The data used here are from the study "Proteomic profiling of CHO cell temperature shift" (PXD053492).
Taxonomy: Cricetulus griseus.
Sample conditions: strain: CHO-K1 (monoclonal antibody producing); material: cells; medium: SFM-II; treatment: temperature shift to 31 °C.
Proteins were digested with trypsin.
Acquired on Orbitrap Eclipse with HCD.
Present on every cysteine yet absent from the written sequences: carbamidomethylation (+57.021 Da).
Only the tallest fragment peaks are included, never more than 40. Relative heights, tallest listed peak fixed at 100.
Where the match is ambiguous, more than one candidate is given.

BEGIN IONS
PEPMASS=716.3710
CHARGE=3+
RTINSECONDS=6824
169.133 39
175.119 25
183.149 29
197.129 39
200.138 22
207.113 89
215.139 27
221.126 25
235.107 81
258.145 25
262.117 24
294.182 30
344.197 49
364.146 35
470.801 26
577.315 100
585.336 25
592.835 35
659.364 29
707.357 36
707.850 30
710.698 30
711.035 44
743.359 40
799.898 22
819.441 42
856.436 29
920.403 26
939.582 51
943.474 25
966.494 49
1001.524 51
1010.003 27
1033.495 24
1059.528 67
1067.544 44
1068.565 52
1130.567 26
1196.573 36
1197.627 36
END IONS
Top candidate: KMESSVEELISDHLLAAFK [0.90]
Modifications: none | Precursor mass error: -3.2 ppm | Order taken from the database: M2-E8, S11-H13, F18-K19
Fragment annotation:
ion	m/z
y2+	294.182
y9+	1001.524
y18++	1010.003
b8+	920.403
b9+	1033.495
b13++	743.359
b14++	799.898
b15++	856.436
precursor-NH3+++	710.698
precursor-NH3+++ 13C	711.035